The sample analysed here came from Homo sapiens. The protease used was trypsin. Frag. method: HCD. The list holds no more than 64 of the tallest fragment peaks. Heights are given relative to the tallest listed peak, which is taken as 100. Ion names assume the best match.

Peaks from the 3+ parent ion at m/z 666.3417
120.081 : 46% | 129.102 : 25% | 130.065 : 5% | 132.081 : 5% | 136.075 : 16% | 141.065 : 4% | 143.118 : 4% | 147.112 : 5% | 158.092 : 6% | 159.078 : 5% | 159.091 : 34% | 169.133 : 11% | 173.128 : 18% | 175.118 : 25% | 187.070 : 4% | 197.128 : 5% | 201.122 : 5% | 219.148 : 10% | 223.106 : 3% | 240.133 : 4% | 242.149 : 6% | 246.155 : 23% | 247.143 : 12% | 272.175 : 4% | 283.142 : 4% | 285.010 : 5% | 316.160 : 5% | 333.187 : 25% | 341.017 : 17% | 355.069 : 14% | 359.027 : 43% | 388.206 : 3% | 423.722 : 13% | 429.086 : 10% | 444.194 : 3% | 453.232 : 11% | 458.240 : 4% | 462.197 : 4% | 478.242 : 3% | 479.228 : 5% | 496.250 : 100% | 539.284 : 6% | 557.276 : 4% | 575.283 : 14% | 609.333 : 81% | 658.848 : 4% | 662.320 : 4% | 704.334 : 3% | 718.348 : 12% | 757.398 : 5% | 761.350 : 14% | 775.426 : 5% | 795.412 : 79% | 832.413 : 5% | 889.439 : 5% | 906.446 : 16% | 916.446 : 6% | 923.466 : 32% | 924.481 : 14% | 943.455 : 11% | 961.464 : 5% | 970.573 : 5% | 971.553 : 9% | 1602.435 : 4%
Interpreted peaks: [(175.12, "y1+ +R"), (246.16, "y2+ +A"), (333.19, "y3+ +S"), (496.25, "y4+ +Y"), (609.33, "y5+ +L"), (795.41, "y6+ +W"), (923.47, "y7+ +Q"), (187.07, "b2+ +AD"), (761.35, "b7+"), (961.46, "b9+ +LS"), (158.09, "y1-NH3+"), (316.16, "y3-NH3+"), (478.24, "y4-H2O+"), (479.23, "y4-NH3+"), (906.45, "y7-NH3+"), (453.23, "y7-H2O++"), (539.28, "b5-H2O+"), (943.46, "b9-H2O+"), (159.08, "a2+"), (173.13, "internal LS-CO"), (201.12, "internal LS"), (242.15, "internal LQ"), (462.20, "internal KEM(ox)G"), (136.08, "imm. Y"), (159.09, "imm. W")]
First choice: ADIKEM(ox)GLSLQWLYSAR
Reliability: near certain, 99%
Mods: oxidation on M6 | Molecular formula: C89H141N23O27S | Monoisotopic mass: 1996.0088 Da | Matched intensity: 60% | From protein: Transferrin receptor protein 1 (TFRC, P02786) | Protein positions: 630-646 | Organism: Homo sapiens | Order not fixed by the main ion series: A1-D2, I3-G7, L8-S9